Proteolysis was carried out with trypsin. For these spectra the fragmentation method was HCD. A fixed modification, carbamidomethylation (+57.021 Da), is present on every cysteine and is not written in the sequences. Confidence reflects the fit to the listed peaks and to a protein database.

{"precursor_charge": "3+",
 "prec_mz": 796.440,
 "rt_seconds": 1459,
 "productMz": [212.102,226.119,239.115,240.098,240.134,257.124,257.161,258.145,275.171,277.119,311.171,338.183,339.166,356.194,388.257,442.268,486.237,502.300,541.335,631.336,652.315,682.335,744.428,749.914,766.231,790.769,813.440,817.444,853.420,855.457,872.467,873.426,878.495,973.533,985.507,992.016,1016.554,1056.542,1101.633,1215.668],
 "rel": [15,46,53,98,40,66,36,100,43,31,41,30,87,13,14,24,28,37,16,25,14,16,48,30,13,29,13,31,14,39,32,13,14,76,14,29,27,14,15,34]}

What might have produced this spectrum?
QQVFEKELAVNKTQLENIQK
Confidence in the match: 99%
Alternative assignments: none found

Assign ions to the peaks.
239.115: b2-H2O
240.098: b2-NH3
257.124: b2
257.161: y2-H2O
258.145: y2-NH3
275.171: y2
277.119: FE internal
338.183: b3-H2O
339.166: b3-NH3
356.194: b3
388.257: y3
442.268: KELA internal
486.237: b4-NH3
502.300: y4
631.336: y5
744.428: y6
790.769: precursor-NH3+++
813.440: b14-H2O++
855.457: y7-NH3
872.467: y7
878.495: y15++
973.533: y8
985.507: b8-NH3
992.016: b17-NH3++
1016.554: y17++
1056.542: b9-NH3
1101.633: y9
1215.668: y10

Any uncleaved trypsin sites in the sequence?
2, on the C-terminal side of K6 and K12.

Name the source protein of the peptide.
Spectrin alpha chain, erythrocytic 1 (SPTA1, P02549), residues 623 to 642.

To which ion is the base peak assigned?
You are looking at y2-NH3 at m/z 258.145, which corresponds to the last 2 residues (QK), charge 1+ after loss of ammonia.